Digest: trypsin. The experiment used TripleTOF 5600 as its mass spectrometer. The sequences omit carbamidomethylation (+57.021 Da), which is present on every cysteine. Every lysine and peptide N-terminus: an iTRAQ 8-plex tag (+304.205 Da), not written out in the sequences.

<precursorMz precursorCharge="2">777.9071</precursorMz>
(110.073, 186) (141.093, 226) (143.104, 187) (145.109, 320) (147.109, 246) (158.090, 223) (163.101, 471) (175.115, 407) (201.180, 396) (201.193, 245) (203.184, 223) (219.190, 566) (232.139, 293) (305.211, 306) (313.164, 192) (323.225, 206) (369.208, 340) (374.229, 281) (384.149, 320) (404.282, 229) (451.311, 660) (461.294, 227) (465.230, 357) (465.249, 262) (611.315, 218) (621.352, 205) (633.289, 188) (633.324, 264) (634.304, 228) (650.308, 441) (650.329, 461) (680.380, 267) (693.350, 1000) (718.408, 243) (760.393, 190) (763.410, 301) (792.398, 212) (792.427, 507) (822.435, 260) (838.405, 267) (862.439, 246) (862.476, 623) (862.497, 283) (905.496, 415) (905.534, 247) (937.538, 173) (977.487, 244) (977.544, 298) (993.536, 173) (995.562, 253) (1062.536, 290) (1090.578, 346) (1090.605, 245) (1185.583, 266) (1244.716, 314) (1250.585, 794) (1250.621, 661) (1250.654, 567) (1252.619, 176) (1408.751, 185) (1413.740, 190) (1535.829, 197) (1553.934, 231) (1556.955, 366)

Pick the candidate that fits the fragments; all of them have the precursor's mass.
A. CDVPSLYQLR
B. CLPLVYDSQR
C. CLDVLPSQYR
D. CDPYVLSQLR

Answer: C
Matching b and y ions: 2 for A, 3 for B, 9 for C and 2 for D.

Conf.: almost certain
Ion assignments: 158.090 (y1-NH3), 305.211 (whole tag), 465.249 (b1), 633.289 (y5-NH3), 650.329 (y5), 693.350 (b3), 763.410 (y6), 792.427 (b4), 862.476 (y7), 905.496 (b5), 977.487 (y8), 1090.578 (y9)